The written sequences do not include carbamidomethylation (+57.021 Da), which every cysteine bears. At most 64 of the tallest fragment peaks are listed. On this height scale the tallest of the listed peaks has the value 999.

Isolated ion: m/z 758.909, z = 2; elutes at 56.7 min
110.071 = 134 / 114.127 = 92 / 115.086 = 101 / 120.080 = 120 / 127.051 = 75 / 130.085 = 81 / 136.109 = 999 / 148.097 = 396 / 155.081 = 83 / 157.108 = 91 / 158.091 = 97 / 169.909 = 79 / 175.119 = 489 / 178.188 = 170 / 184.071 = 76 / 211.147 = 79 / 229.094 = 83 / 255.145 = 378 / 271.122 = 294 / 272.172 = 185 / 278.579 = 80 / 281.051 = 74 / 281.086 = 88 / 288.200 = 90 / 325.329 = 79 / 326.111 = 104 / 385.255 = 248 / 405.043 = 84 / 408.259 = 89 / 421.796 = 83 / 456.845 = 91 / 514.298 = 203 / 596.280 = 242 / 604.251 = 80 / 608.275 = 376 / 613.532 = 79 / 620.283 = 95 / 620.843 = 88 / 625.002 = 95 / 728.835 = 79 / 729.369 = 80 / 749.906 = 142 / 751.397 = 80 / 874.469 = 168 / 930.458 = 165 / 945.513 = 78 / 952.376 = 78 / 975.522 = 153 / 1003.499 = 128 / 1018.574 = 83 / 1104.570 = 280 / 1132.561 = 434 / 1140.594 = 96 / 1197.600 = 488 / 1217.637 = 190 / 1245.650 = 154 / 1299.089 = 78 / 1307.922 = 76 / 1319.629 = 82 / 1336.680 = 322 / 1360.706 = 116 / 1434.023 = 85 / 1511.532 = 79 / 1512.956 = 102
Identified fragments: {"136.109": "a1", "155.081": "internal GP", "157.108": "y1-18", "158.091": "y1-17", "175.119": "y1", "255.145": "y2-17", "272.172": "y2", "385.255": "y3", "514.298": "y4", "749.906": "p-18(2+)", "874.469": "b8", "930.458": "y8", "975.522": "a9", "1003.499": "b9", "1104.570": "a10", "1132.561": "b10", "1140.594": "y10", "1197.600": "y11", "1245.650": "b11", "1336.680": "y12-17"}
Peptide matches:
1. [+32.0564]-MRGPLGTEEELPR, 90%
PTMs: a deuterated dimethyl label on the N-terminus; Chemical formula: C64H105[2H]4N19O21S; Matched intensity: 52%; Source protein: Chromodomain-helicase-DNA-binding protein 5 (Chd5, A2A8L1); Protein's organism: Mus musculus

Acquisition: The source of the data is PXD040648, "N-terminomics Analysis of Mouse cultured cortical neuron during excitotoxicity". Sample species: Mus musculus. Sample conditions: strain: C57BL/6; material: primary cortical neurons (embryonic, 7 days in vitro); medium: neurobasal medium with B27; extract: N-terminal peptide enrichment (TAILS); fraction: fraction 2. The protein sample was treated with trypsin for digestion. Fragment spectra were generated by HCD and measured on LTQ Orbitrap.